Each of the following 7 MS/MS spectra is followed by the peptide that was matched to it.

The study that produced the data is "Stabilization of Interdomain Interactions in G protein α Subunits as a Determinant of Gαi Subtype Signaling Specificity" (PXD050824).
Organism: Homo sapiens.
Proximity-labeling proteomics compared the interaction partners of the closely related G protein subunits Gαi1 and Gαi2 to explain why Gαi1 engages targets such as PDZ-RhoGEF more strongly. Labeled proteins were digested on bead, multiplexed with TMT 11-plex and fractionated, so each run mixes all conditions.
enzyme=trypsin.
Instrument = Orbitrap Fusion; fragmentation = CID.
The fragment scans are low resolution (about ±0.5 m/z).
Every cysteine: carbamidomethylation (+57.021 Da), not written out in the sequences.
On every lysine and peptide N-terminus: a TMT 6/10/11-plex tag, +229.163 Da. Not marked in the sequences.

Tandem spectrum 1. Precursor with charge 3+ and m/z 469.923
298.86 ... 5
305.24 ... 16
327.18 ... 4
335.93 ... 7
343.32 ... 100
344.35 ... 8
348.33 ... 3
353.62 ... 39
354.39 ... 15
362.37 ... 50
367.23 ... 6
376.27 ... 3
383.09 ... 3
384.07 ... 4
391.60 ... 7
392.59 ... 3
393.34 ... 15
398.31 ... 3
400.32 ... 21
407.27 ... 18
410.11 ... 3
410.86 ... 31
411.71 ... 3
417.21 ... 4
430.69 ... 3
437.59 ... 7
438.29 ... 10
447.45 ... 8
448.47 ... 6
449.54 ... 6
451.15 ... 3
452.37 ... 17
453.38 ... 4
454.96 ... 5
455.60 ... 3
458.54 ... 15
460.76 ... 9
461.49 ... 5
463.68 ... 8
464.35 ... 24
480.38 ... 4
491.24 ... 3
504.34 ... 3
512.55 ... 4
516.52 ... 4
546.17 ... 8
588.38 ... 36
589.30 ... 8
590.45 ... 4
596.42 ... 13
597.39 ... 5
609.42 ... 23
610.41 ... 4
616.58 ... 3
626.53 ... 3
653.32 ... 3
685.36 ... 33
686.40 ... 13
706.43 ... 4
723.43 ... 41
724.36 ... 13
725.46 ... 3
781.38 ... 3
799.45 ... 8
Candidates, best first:
#1 HLENPPTSQR | very high, 99%
Peaks accounted for:
298.86 ... 5 "unknown"
305.24 ... 16 "b3^2"
327.18 ... 4 "unknown"
335.93 ... 7 "unknown"
343.32 ... 100 "y6^2"
344.35 ... 8 "unknown"
348.33 ... 3 "unknown"
353.62 ... 39 "unknown"
354.39 ... 15 "unknown"
362.37 ... 50 "b4^2"
367.23 ... 6 "b1"
376.27 ... 3 "unknown"
383.09 ... 3 "unknown"
384.07 ... 4 "unknown"
391.60 ... 7 "unknown"
392.59 ... 3 "unknown"
393.34 ... 15 "unknown"
398.31 ... 3 "unknown"
400.32 ... 21 "y7^2"
407.27 ... 18 "unknown"
410.11 ... 3 "unknown"
410.86 ... 31 "b5^2"
411.71 ... 3 "unknown"
417.21 ... 4 "unknown"
430.69 ... 3 "unknown"
437.59 ... 7 "unknown"
438.29 ... 10 "unknown"
447.45 ... 8 "unknown"
448.47 ... 6 "unknown"
449.54 ... 6 "unknown"
451.15 ... 3 "unknown"
452.37 ... 17 "a2"
453.38 ... 4 "unknown"
454.96 ... 5 "unknown"
455.60 ... 3 "unknown"
458.54 ... 15 "unknown"
460.76 ... 9 "unknown"
461.49 ... 5 "unknown"
463.68 ... 8 "unknown"
464.35 ... 24 "unknown"
480.38 ... 4 "b2"
491.24 ... 3 "y4"
504.34 ... 3 "unknown"
512.55 ... 4 "unknown"
516.52 ... 4 "unknown"
546.17 ... 8 "unknown"
588.38 ... 36 "y5"
589.30 ... 8 "y5 isotope"
590.45 ... 4 "unknown"
596.42 ... 13 "unknown"
597.39 ... 5 "unknown"
609.42 ... 23 "b3"
610.41 ... 4 "b3 isotope"
616.58 ... 3 "unknown"
626.53 ... 3 "unknown"
653.32 ... 3 "unknown"
685.36 ... 33 "y6"
686.40 ... 13 "y6 isotope"
706.43 ... 4 "b4-NH3"
723.43 ... 41 "b4"
724.36 ... 13 "b4 isotope"
725.46 ... 3 "unknown"
781.38 ... 3 "unknown"
799.45 ... 8 "y7"

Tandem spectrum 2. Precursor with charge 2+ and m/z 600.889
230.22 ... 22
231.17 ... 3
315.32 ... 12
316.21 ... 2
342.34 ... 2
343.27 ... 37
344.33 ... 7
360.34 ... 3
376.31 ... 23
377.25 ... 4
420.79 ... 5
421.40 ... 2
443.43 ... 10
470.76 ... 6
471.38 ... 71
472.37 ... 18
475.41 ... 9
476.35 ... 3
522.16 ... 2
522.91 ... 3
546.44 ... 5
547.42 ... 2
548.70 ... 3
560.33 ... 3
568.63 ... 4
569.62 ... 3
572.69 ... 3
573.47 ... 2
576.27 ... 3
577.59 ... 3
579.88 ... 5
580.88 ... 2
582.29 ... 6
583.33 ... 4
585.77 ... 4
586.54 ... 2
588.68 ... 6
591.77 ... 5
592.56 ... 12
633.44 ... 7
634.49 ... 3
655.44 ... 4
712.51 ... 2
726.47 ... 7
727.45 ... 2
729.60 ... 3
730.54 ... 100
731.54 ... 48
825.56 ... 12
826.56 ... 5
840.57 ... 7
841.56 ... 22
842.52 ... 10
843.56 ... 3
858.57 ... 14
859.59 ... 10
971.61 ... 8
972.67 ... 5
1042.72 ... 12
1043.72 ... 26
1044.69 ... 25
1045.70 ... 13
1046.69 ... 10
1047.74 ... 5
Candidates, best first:
#1 LQPSAVK | very high, 99%
Peaks accounted for:
230.22 ... 22 "unknown"
231.17 ... 3 "unknown"
315.32 ... 12 "a1"
316.21 ... 2 "unknown"
342.34 ... 2 "unknown"
343.27 ... 37 "b1"
344.33 ... 7 "unknown"
360.34 ... 3 "unknown"
376.31 ... 23 "y1"
377.25 ... 4 "y1 isotope"
420.79 ... 5 "unknown"
421.40 ... 2 "unknown"
443.43 ... 10 "a2"
470.76 ... 6 "unknown"
471.38 ... 71 "b2"
472.37 ... 18 "b2 isotope"
475.41 ... 9 "y2"
476.35 ... 3 "y2 isotope"
522.16 ... 2 "unknown"
522.91 ... 3 "unknown"
546.44 ... 5 "y3"
547.42 ... 2 "y3 isotope"
548.70 ... 3 "unknown"
560.33 ... 3 "unknown"
568.63 ... 4 "unknown"
569.62 ... 3 "unknown"
572.69 ... 3 "unknown"
573.47 ... 2 "unknown"
576.27 ... 3 "unknown"
577.59 ... 3 "unknown"
579.88 ... 5 "unknown"
580.88 ... 2 "unknown"
582.29 ... 6 "unknown"
583.33 ... 4 "unknown"
585.77 ... 4 "unknown"
586.54 ... 2 "unknown"
588.68 ... 6 "unknown"
591.77 ... 5 "unknown"
592.56 ... 12 "unknown"
633.44 ... 7 "y4"
634.49 ... 3 "y4 isotope"
655.44 ... 4 "b4"
712.51 ... 2 "y5-H2O"
726.47 ... 7 "b5"
727.45 ... 2 "b5 isotope"
729.60 ... 3 "unknown"
730.54 ... 100 "y5"
731.54 ... 48 "y5 isotope"
825.56 ... 12 "b6"
826.56 ... 5 "b6 isotope"
840.57 ... 7 "y6-H2O"
841.56 ... 22 "y6-NH3"
842.52 ... 10 "y6-NH3 isotope"
843.56 ... 3 "unknown"
858.57 ... 14 "y6"
859.59 ... 10 "y6 isotope"
971.61 ... 8 "unknown"
972.67 ... 5 "unknown"
1042.72 ... 12 "unknown"
1043.72 ... 26 "unknown"
1044.69 ... 25 "unknown"
1045.70 ... 13 "unknown"
1046.69 ... 10 "unknown"
1047.74 ... 5 "unknown"

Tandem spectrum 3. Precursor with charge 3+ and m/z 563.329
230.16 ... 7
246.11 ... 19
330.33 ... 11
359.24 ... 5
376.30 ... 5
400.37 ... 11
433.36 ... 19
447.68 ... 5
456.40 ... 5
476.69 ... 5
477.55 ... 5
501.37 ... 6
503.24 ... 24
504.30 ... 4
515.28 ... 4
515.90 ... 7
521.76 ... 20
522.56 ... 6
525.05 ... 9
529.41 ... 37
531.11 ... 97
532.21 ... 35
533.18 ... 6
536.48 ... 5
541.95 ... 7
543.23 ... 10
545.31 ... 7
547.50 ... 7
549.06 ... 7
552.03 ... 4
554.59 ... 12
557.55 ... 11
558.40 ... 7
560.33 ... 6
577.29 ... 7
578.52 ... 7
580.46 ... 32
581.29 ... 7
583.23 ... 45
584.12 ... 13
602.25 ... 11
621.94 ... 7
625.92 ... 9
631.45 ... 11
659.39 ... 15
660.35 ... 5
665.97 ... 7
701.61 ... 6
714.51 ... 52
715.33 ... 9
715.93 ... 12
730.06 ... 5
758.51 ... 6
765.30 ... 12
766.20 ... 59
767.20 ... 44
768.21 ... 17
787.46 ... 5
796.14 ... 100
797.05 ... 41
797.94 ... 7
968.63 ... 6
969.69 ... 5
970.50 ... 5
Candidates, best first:
#1 GLENREEVVGK | high, 95%
Peaks accounted for:
230.16 ... 7 "unknown"
246.11 ... 19 "unknown"
330.33 ... 11 "unknown"
359.24 ... 5 "unknown"
376.30 ... 5 "y1"
400.37 ... 11 "b2"
433.36 ... 19 "y2"
447.68 ... 5 "unknown"
456.40 ... 5 "unknown"
476.69 ... 5 "unknown"
477.55 ... 5 "unknown"
501.37 ... 6 "a3"
503.24 ... 24 "unknown"
504.30 ... 4 "unknown"
515.28 ... 4 "unknown"
515.90 ... 7 "unknown"
521.76 ... 20 "unknown"
522.56 ... 6 "unknown"
525.05 ... 9 "unknown"
529.41 ... 37 "b3 or b7^2"
531.11 ... 97 "unknown"
532.21 ... 35 "unknown"
533.18 ... 6 "unknown"
536.48 ... 5 "unknown"
541.95 ... 7 "unknown"
543.23 ... 10 "unknown"
545.31 ... 7 "unknown"
547.50 ... 7 "unknown"
549.06 ... 7 "unknown"
552.03 ... 4 "unknown"
554.59 ... 12 "unknown"
557.55 ... 11 "prec-H2O^3"
558.40 ... 7 "unknown"
560.33 ... 6 "unknown"
577.29 ... 7 "unknown"
578.52 ... 7 "unknown"
580.46 ... 32 "y8^2"
581.29 ... 7 "unknown"
583.23 ... 45 "unknown"
584.12 ... 13 "unknown"
602.25 ... 11 "unknown"
621.94 ... 7 "unknown"
625.92 ... 9 "unknown"
631.45 ... 11 "y4"
659.39 ... 15 "unknown"
660.35 ... 5 "unknown"
665.97 ... 7 "unknown"
701.61 ... 6 "y10^2"
714.51 ... 52 "unknown"
715.33 ... 9 "unknown"
715.93 ... 12 "unknown"
730.06 ... 5 "unknown"
758.51 ... 6 "unknown"
765.30 ... 12 "unknown"
766.20 ... 59 "unknown"
767.20 ... 44 "unknown"
768.21 ... 17 "unknown"
787.46 ... 5 "unknown"
796.14 ... 100 "unknown"
797.05 ... 41 "unknown"
797.94 ... 7 "unknown"
968.63 ... 6 "unknown"
969.69 ... 5 "unknown"
970.50 ... 5 "unknown"

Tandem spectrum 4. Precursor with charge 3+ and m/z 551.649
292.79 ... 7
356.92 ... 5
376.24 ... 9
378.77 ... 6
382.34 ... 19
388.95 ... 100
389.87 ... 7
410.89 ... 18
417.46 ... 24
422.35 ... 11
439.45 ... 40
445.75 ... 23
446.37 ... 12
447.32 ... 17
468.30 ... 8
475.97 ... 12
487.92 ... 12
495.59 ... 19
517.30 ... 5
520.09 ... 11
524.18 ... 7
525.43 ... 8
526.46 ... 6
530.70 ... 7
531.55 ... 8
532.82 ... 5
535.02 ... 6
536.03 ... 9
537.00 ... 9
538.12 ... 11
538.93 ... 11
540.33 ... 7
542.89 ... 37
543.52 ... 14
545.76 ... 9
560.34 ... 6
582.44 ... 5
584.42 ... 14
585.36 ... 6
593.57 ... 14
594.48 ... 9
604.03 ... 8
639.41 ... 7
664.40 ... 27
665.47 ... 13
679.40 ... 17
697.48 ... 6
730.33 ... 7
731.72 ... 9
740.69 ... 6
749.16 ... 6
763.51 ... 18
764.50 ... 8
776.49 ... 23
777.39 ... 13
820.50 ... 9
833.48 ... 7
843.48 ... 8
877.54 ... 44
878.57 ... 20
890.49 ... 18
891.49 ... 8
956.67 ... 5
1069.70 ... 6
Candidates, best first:
#1 AYTVVGGPPGGPPVR | very high, 99%
Peaks accounted for:
292.79 ... 7 "unknown"
356.92 ... 5 "unknown"
376.24 ... 9 "unknown"
378.77 ... 6 "unknown"
382.34 ... 19 "unknown"
388.95 ... 100 "y8^2"
389.87 ... 7 "unknown"
410.89 ... 18 "unknown"
417.46 ... 24 "y9^2"
422.35 ... 11 "unknown"
439.45 ... 40 "b7^2"
445.75 ... 23 "y10^2"
446.37 ... 12 "unknown"
447.32 ... 17 "unknown"
468.30 ... 8 "y4"
475.97 ... 12 "unknown"
487.92 ... 12 "b8^2"
495.59 ... 19 "y11^2"
517.30 ... 5 "unknown"
520.09 ... 11 "unknown"
524.18 ... 7 "unknown"
525.43 ... 8 "y5"
526.46 ... 6 "unknown"
530.70 ... 7 "unknown"
531.55 ... 8 "unknown"
532.82 ... 5 "unknown"
535.02 ... 6 "unknown"
536.03 ... 9 "unknown"
537.00 ... 9 "unknown"
538.12 ... 11 "unknown"
538.93 ... 11 "unknown"
540.33 ... 7 "unknown"
542.89 ... 37 "unknown"
543.52 ... 14 "unknown"
545.76 ... 9 "prec-H2O^3"
560.34 ... 6 "unknown"
582.44 ... 5 "y6"
584.42 ... 14 "b11-H2O^2"
585.36 ... 6 "unknown"
593.57 ... 14 "b11^2"
594.48 ... 9 "unknown"
604.03 ... 8 "unknown"
639.41 ... 7 "unknown"
664.40 ... 27 "b4"
665.47 ... 13 "b4 isotope"
679.40 ... 17 "y7"
697.48 ... 6 "unknown"
730.33 ... 7 "unknown"
731.72 ... 9 "unknown"
740.69 ... 6 "unknown"
749.16 ... 6 "unknown"
763.51 ... 18 "b5"
764.50 ... 8 "b5 isotope"
776.49 ... 23 "y8"
777.39 ... 13 "y8 isotope"
820.50 ... 9 "b6"
833.48 ... 7 "y9"
843.48 ... 8 "unknown"
877.54 ... 44 "b7"
878.57 ... 20 "b7 isotope"
890.49 ... 18 "y10"
891.49 ... 8 "y10 isotope"
956.67 ... 5 "unknown"
1069.70 ... 6 "unknown"

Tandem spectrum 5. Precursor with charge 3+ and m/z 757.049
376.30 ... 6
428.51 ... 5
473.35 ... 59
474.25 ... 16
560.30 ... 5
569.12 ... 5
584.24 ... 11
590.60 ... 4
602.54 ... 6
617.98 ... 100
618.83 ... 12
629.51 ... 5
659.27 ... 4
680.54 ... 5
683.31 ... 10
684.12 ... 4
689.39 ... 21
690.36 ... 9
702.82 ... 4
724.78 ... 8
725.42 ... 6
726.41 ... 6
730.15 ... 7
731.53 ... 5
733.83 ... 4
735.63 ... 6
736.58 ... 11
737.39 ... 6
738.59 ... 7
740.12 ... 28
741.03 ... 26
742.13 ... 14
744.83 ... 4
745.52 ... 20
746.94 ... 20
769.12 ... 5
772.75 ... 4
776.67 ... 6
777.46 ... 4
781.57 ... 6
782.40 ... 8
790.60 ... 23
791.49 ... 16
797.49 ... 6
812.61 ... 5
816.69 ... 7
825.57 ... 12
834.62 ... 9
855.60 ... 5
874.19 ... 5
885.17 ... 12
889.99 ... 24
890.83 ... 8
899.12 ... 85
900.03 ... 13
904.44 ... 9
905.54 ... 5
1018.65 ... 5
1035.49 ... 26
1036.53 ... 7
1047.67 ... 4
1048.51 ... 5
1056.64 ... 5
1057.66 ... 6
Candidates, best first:
#1 RGWPETYDMNTSEPK | very high, 99%
Peaks accounted for:
376.30 ... 6 "y1"
428.51 ... 5 "unknown"
473.35 ... 59 "y2"
474.25 ... 16 "y2 isotope"
560.30 ... 5 "b7^2"
569.12 ... 5 "unknown"
584.24 ... 11 "unknown"
590.60 ... 4 "unknown"
602.54 ... 6 "unknown"
617.98 ... 100 "b8^2"
618.83 ... 12 "unknown"
629.51 ... 5 "b3"
659.27 ... 4 "unknown"
680.54 ... 5 "unknown"
683.31 ... 10 "b9^2"
684.12 ... 4 "unknown"
689.39 ... 21 "y4"
690.36 ... 9 "y4 isotope"
702.82 ... 4 "unknown"
724.78 ... 8 "unknown"
725.42 ... 6 "unknown"
726.41 ... 6 "b4"
730.15 ... 7 "unknown"
731.53 ... 5 "unknown"
733.83 ... 4 "unknown"
735.63 ... 6 "unknown"
736.58 ... 11 "unknown"
737.39 ... 6 "unknown"
738.59 ... 7 "unknown"
740.12 ... 28 "unknown"
741.03 ... 26 "unknown"
742.13 ... 14 "unknown"
744.83 ... 4 "unknown"
745.52 ... 20 "unknown"
746.94 ... 20 "unknown"
769.12 ... 5 "unknown"
772.75 ... 4 "unknown"
776.67 ... 6 "unknown"
777.46 ... 4 "unknown"
781.57 ... 6 "unknown"
782.40 ... 8 "unknown"
790.60 ... 23 "unknown"
791.49 ... 16 "unknown"
797.49 ... 6 "unknown"
812.61 ... 5 "unknown"
816.69 ... 7 "unknown"
825.57 ... 12 "b12-H2O^2"
834.62 ... 9 "b12^2"
855.60 ... 5 "b5"
874.19 ... 5 "unknown"
885.17 ... 12 "unknown"
889.99 ... 24 "b13-H2O^2"
890.83 ... 8 "unknown"
899.12 ... 85 "b13^2"
900.03 ... 13 "unknown"
904.44 ... 9 "y6"
905.54 ... 5 "y6 isotope"
1018.65 ... 5 "unknown"
1035.49 ... 26 "y7"
1036.53 ... 7 "y7 isotope"
1047.67 ... 4 "unknown"
1048.51 ... 5 "unknown"
1056.64 ... 5 "unknown"
1057.66 ... 6 "unknown"

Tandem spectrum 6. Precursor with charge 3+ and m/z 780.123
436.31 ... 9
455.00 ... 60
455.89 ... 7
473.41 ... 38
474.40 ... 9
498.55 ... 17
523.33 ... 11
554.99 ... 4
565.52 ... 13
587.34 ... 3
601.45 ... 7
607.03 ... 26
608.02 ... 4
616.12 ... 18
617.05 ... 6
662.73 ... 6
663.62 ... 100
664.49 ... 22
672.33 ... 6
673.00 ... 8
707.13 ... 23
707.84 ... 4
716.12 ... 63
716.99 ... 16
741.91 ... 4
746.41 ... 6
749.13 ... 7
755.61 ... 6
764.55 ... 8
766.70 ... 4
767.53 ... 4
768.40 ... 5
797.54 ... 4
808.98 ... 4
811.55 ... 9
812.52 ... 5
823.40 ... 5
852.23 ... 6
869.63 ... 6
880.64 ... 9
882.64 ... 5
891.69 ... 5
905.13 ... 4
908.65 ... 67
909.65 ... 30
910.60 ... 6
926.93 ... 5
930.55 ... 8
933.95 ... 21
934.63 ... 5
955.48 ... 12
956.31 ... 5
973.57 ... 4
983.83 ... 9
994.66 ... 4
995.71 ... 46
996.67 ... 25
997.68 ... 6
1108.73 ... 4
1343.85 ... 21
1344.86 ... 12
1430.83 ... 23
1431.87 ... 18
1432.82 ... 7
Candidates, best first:
#1 FQSPQIQATISPPLQPK | high, 90%
Peaks accounted for:
436.31 ... 9 "unknown"
455.00 ... 60 "y6^2"
455.89 ... 7 "unknown"
473.41 ... 38 "y2"
474.40 ... 9 "y2 isotope"
498.55 ... 17 "y7^2"
523.33 ... 11 "unknown"
554.99 ... 4 "y8^2"
565.52 ... 13 "b8^2"
587.34 ... 3 "unknown"
601.45 ... 7 "y3"
607.03 ... 26 "b9-H2O^2"
608.02 ... 4 "unknown"
616.12 ... 18 "b9^2"
617.05 ... 6 "unknown"
662.73 ... 6 "unknown"
663.62 ... 100 "b10-H2O^2"
664.49 ... 22 "unknown"
672.33 ... 6 "unknown"
673.00 ... 8 "unknown"
707.13 ... 23 "b11-H2O^2"
707.84 ... 4 "unknown"
716.12 ... 63 "b11^2"
716.99 ... 16 "unknown"
741.91 ... 4 "unknown"
746.41 ... 6 "unknown"
749.13 ... 7 "unknown"
755.61 ... 6 "b12-H2O^2"
764.55 ... 8 "b12^2"
766.70 ... 4 "unknown"
767.53 ... 4 "unknown"
768.40 ... 5 "unknown"
797.54 ... 4 "unknown"
808.98 ... 4 "unknown"
811.55 ... 9 "y5"
812.52 ... 5 "y5 isotope"
823.40 ... 5 "unknown"
852.23 ... 6 "unknown"
869.63 ... 6 "b14^2"
880.64 ... 9 "unknown"
882.64 ... 5 "unknown"
891.69 ... 5 "y6-NH3"
905.13 ... 4 "unknown"
908.65 ... 67 "y6"
909.65 ... 30 "y6 isotope"
910.60 ... 6 "unknown"
926.93 ... 5 "unknown"
930.55 ... 8 "b6"
933.95 ... 21 "b15^2"
934.63 ... 5 "unknown"
955.48 ... 12 "unknown"
956.31 ... 5 "unknown"
973.57 ... 4 "unknown"
983.83 ... 9 "unknown"
994.66 ... 4 "unknown"
995.71 ... 46 "y7"
996.67 ... 25 "y7 isotope"
997.68 ... 6 "unknown"
1108.73 ... 4 "y8"
1343.85 ... 21 "b10"
1344.86 ... 12 "b10 isotope"
1430.83 ... 23 "b11"
1431.87 ... 18 "b11 isotope"
1432.82 ... 7 "unknown"

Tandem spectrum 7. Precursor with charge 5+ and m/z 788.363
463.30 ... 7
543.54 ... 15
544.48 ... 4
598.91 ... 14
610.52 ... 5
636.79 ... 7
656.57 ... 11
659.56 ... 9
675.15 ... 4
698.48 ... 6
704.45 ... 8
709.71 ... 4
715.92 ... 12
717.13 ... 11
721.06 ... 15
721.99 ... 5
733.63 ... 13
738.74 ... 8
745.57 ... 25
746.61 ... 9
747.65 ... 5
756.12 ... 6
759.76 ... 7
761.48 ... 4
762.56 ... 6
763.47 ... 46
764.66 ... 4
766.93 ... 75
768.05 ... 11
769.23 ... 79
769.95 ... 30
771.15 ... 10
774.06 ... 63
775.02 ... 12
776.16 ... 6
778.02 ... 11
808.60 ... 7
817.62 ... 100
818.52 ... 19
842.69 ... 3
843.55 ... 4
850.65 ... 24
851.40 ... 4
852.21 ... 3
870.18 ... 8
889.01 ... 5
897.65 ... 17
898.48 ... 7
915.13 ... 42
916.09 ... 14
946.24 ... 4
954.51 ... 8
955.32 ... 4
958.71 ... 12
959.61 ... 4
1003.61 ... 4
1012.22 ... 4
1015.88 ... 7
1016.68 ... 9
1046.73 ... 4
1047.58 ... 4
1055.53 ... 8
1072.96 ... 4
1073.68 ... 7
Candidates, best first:
#1 IALESEGRPEEQMESDNCSGGDDDWTHLSSK | very high, 98%
Peaks accounted for:
463.30 ... 7 "y2"
543.54 ... 15 "b8^2"
544.48 ... 4 "unknown"
598.91 ... 14 "unknown"
610.52 ... 5 "unknown"
636.79 ... 7 "unknown"
656.57 ... 11 "b10^2 or b4"
659.56 ... 9 "y9^2"
675.15 ... 4 "unknown"
698.48 ... 6 "unknown"
704.45 ... 8 "unknown"
709.71 ... 4 "unknown"
715.92 ... 12 "unknown"
717.13 ... 11 "unknown"
721.06 ... 15 "b11^2"
721.99 ... 5 "unknown"
733.63 ... 13 "unknown"
738.74 ... 8 "unknown"
745.57 ... 25 "y11^2"
746.61 ... 9 "unknown"
747.65 ... 5 "unknown"
756.12 ... 6 "unknown"
759.76 ... 7 "unknown"
761.48 ... 4 "unknown"
762.56 ... 6 "unknown"
763.47 ... 46 "unknown"
764.66 ... 4 "unknown"
766.93 ... 75 "unknown"
768.05 ... 11 "unknown"
769.23 ... 79 "unknown"
769.95 ... 30 "unknown"
771.15 ... 10 "unknown"
774.06 ... 63 "y12^2"
775.02 ... 12 "unknown"
776.16 ... 6 "unknown"
778.02 ... 11 "unknown"
808.60 ... 7 "unknown"
817.62 ... 100 "y13^2"
818.52 ... 19 "unknown"
842.69 ... 3 "unknown"
843.55 ... 4 "unknown"
850.65 ... 24 "b13^2"
851.40 ... 4 "unknown"
852.21 ... 3 "unknown"
870.18 ... 8 "unknown"
889.01 ... 5 "unknown"
897.65 ... 17 "y14^2"
898.48 ... 7 "unknown"
915.13 ... 42 "b14^2"
916.09 ... 14 "unknown"
946.24 ... 4 "unknown"
954.51 ... 8 "y15^2"
955.32 ... 4 "unknown"
958.71 ... 12 "b15^2"
959.61 ... 4 "unknown"
1003.61 ... 4 "unknown"
1012.22 ... 4 "unknown"
1015.88 ... 7 "unknown"
1016.68 ... 9 "unknown"
1046.73 ... 4 "unknown"
1047.58 ... 4 "unknown"
1055.53 ... 8 "y17^2"
1072.96 ... 4 "b17^2"
1073.68 ... 7 "unknown"